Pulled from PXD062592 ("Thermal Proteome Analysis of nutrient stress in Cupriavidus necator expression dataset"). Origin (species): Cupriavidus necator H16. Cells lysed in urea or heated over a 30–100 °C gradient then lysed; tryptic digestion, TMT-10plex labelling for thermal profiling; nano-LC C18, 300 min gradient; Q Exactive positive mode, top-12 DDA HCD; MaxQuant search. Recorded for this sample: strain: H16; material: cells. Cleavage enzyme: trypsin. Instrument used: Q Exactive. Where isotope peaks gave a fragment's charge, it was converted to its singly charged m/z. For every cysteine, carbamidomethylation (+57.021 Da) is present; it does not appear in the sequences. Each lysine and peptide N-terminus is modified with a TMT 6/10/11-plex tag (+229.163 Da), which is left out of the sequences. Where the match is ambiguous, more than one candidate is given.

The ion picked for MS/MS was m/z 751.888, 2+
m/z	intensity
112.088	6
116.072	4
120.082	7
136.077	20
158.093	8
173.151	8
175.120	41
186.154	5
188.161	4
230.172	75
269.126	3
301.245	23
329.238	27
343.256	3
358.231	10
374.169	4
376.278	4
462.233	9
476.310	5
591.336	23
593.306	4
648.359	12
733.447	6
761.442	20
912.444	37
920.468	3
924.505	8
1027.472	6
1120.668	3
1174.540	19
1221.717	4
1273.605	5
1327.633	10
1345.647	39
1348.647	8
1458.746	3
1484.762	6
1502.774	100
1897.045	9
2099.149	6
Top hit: VFDGLYSTSER
Confidence in the match: 0.99
Mods: only the fixed ones
Chemical formula: C64[13C]4H104N15[15N]O22
Calculated monoisotopic mass: 1501.7616 Da
Taxon: Cupriavidus necator
Order taken from the database: S7-E10
Annotated peaks: 112.09 [immonium R-17], 120.08 [immonium F], 136.08 [immonium Y], 158.09 [y(1)-17], 175.12 [y(1)], 230.17 [intact tag], 301.25 [a(1)], 329.24 [b(1)], 374.17 [y(3)-17], 476.31 [b(2)], 591.34 [b(3)], 648.36 [b(4)], 733.45 [a(5)], 761.44 [b(5)], 912.44 [y(8)], 924.51 [b(6)], 1027.47 [y(9)], 1174.54 [y(10)], 1502.77 [p]